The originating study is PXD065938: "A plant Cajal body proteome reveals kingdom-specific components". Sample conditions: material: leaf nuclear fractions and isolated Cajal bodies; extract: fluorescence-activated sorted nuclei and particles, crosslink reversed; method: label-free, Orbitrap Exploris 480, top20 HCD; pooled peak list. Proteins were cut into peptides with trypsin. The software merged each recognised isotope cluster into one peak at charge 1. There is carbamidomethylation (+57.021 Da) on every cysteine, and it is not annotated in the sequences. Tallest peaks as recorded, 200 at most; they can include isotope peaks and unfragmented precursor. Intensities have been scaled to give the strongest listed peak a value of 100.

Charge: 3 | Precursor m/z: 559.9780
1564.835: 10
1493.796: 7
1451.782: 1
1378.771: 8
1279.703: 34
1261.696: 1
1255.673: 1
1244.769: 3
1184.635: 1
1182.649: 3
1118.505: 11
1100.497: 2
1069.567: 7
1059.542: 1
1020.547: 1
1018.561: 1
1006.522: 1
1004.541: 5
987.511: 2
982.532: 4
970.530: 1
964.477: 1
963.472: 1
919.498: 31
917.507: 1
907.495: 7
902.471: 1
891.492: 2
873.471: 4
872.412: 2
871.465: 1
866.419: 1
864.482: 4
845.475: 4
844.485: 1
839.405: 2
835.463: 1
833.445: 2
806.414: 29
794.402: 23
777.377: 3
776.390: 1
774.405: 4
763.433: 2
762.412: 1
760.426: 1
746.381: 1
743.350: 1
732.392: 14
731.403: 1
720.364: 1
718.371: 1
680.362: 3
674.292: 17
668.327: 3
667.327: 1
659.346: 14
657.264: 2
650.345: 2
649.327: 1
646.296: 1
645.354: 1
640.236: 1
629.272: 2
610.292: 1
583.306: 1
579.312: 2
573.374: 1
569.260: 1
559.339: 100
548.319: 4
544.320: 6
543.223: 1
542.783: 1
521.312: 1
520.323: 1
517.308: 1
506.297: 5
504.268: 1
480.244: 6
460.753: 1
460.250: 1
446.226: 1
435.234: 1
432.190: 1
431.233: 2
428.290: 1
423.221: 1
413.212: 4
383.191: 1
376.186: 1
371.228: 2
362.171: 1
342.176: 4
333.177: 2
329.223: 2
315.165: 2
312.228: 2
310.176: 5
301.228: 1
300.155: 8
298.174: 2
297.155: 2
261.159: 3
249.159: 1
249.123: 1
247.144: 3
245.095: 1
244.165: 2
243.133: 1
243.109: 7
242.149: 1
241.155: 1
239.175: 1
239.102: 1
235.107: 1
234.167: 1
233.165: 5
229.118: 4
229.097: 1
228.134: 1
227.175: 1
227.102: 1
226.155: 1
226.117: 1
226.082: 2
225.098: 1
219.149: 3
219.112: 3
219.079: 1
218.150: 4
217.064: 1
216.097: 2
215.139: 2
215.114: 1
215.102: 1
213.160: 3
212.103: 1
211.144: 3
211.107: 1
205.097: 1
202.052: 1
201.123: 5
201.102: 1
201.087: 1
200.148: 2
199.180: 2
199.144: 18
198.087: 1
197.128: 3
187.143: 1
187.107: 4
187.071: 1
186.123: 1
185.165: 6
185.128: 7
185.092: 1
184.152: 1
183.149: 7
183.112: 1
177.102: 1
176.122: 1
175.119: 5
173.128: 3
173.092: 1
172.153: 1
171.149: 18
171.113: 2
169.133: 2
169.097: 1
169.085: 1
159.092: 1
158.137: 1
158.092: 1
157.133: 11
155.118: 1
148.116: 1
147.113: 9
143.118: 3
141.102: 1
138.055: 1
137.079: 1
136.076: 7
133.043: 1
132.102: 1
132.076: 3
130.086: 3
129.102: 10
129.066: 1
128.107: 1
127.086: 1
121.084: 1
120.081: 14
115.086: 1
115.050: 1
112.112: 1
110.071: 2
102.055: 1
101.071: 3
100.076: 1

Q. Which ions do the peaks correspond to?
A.
| m/z | ion |
|---|---|
| 102.055 | imm(E) |
| 110.071 | imm(H) |
| 129.102 | y1-H2O+ |
| 130.086 | y1-NH3+ |
| 136.076 | imm(Y) |
| 137.079 | imm(Y) 13C |
| 147.113 | y1+ |
| 148.116 | y1+ 13C |
| 157.133 | a2+ |
| 158.137 | a2+ 13C |
| 185.128 | b2+ |
| 298.174 | PLS internal |
| 300.155 | b3+ |
| 310.176 | y2+ |
| 383.191 | ADVP internal |
| 423.221 | PEPV internal |
| 435.234 | PLSH internal |
| 506.297 | y4+ |
| 548.319 | PLSHL internal |
| 732.392 | y6+ |
| 774.405 | y14-NH3++ |
| 833.445 | b8+ |
| 845.475 | y7+ |
| 982.532 | y8+ |
| 1069.567 | y9+ |
| 1182.649 | y10+ |
| 1261.696 | y11-H2O+ |
| 1279.703 | y11+ |
| 1378.771 | y12+ |
| 1493.796 | y13+ |
| 1564.835 | y14+ |

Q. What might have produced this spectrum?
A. IADVPLSHLPEPVYK
Match confidence: 0.99

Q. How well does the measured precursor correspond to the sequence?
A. Calculated m/z: 559.9785; error: -0.9 ppm.